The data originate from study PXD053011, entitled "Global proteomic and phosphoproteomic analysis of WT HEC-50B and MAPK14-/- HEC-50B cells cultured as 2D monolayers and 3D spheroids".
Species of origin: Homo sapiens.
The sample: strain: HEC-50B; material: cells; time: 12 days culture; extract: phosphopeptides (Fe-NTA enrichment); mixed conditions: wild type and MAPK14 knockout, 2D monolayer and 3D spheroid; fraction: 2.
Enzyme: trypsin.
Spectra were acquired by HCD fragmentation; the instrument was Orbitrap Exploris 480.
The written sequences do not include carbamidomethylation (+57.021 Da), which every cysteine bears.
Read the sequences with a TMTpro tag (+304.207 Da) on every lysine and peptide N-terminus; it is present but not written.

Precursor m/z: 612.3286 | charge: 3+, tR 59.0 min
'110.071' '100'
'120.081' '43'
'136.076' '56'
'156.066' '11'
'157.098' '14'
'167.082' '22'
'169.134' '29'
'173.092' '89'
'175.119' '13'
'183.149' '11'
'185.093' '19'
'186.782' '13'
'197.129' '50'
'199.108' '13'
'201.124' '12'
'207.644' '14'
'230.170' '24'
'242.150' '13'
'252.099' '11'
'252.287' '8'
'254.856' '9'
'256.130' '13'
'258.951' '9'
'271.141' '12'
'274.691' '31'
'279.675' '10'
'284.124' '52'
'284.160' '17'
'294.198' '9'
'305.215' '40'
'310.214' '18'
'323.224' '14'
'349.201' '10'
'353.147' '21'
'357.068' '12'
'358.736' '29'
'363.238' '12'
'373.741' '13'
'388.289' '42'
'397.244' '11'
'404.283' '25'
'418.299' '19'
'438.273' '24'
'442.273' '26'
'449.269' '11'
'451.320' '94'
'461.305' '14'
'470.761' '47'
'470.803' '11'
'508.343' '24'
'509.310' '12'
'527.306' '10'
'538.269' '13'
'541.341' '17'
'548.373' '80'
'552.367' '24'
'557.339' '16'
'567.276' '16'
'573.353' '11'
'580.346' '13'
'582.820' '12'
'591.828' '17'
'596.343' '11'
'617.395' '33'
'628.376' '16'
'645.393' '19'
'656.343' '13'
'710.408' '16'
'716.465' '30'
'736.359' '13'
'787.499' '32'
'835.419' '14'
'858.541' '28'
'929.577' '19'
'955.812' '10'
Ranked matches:
  QGILCY(ph)PAPK | 0.95
PTMs: phosphorylation on Y6
Formula: C68[13C]14H134N15[15N]4O23PS
Intensity explained: 21%
Stretches of unproven order: Q1-L4, C5-Y6, P7-A8
Explained peaks: immonium Y at 136.076, y_2++ at 274.691, intact tag at 305.215, y_4++ at 358.736, y_1+ at 451.320, y_2+ at 548.373, b_4+ at 716.465